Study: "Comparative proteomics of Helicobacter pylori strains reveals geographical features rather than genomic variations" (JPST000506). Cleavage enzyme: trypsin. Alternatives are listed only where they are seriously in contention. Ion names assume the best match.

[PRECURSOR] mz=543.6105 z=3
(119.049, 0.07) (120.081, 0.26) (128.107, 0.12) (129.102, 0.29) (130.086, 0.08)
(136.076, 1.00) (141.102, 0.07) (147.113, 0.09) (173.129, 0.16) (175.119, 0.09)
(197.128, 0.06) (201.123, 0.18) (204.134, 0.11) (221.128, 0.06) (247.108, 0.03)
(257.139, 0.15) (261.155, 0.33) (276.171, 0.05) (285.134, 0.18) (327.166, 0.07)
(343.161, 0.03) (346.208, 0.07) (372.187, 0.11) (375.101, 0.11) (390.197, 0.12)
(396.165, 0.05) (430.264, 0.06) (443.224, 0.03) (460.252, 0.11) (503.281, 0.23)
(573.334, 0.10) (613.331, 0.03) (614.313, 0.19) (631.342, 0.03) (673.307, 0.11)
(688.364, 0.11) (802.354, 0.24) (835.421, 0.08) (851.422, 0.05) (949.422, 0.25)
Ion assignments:
* 120.08 = imm(F)
* 129.10 = y1-H2O
* 130.09 = y1-NH3
* 136.08 = imm(Y)
* 147.11 = y1
* 173.13 = a2
* 201.12 = b2
* 204.13 = y2
* 276.17 = int(FK)
* 372.19 = y3-H2O
* 390.20 = y3
* 503.28 = y4
* 613.33 = y5-H2O
* 614.31 = y5-NH3
* 631.34 = y5
* 835.42 = b7
Peptide: VTFKEETYQLE[+57.0215]GK
Est. probability: 0.70
Precursor neutral mass: 1627.810 Da